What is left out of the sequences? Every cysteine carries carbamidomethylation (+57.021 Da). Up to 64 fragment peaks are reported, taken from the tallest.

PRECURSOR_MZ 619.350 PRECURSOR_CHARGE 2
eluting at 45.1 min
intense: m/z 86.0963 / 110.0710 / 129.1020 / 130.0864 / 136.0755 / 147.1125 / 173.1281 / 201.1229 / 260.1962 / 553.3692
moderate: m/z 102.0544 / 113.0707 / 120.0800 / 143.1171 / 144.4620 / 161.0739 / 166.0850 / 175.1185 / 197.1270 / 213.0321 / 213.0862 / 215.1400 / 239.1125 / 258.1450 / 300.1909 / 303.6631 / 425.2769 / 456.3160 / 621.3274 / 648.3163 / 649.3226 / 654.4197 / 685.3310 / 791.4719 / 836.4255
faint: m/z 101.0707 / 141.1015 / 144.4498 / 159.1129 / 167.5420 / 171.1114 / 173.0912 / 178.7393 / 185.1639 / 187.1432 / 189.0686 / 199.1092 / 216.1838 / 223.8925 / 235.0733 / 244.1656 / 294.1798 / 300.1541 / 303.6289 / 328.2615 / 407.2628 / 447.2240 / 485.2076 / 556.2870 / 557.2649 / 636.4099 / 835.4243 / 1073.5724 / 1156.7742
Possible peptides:
1. SLVM(ox)HTPPVLK (confident)
Calculated monoisotopic mass: 1236.6900 Da
Share of listed intensity explained: 61%
Cleavages seen: 8 of 10
Protein match: Proliferation marker protein Ki-67 (MKI67, P46013)
Residues: 538-548
Species: Homo sapiens
Neutral mass: 1236.685 Da
Matched peaks: 147.1125 y1, 129.1020 y1-H2O, 86.0963 L/I immonium, 553.3692 y5, 201.1229 b2, 173.1281 a2, 130.0864 y1-NH3, 110.0710 H immonium, 260.1962 y2, 685.3310 b6, 654.4197 y6, 300.1909 b3, 456.3160 y4, 197.1270 internal PV, 791.4719 y7, 239.1125 internal HT, 1073.5724 b10-H2O, 199.1092 internal TP, 294.1798 internal PPV, 407.2628 internal PPVL, 636.4099 y6-H2O, 447.2240 b4, 171.1114 internal TP-CO

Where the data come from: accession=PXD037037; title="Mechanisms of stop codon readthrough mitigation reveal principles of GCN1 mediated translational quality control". Organisms in this study: Caenorhabditis elegans and Homo sapiens. For digestion, trypsin was used. Measured on Q Exactive HF (HCD).